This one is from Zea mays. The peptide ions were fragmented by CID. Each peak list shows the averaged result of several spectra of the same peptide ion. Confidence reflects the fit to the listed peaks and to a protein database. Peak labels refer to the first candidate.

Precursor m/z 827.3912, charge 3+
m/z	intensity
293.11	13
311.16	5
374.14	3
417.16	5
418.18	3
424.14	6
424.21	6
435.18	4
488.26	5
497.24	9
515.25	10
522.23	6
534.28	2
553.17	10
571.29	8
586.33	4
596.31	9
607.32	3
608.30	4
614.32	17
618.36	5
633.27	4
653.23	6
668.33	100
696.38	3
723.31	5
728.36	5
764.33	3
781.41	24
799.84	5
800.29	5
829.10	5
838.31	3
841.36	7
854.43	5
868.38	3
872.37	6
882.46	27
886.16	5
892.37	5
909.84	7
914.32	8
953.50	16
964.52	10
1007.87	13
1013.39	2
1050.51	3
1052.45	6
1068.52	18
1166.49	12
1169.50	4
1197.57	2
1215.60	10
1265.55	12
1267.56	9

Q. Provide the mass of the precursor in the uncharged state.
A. The m/z less the proton mass (1.00728), all multiplied by 3, is 2479.152 Da.

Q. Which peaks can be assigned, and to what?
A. 424.21 y4+ | 571.29 y5+ | 668.33 y6+ | 781.41 y7+ | 882.46 y8+ | 953.50 y9+ | 1068.52 y10+ | 1215.60 y11+ | 608.30 y11++ | 515.25 b5+ | 614.32 b6+ | 728.36 b7+ | 1166.49 b10+ | 1265.55 b11+ | 1050.51 y10-H2O+ | 1197.57 y11-H2O+ | 868.38 y15-NH3++ | 311.16 b4-H2O+ | 497.24 b5-H2O+ | 596.31 b6-H2O+ | 586.33 a6+ | 374.14 int VNC(+57.02) | 435.18 int FDAT | 522.23 int PFGGY | 553.17 int NC(+57.02)YD

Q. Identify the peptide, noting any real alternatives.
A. AGTVWVNC(+57.02)YDVFDATIPFGGYK
Conf.: 99%

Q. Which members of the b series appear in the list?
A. b5, b6, b7, b10 and b11.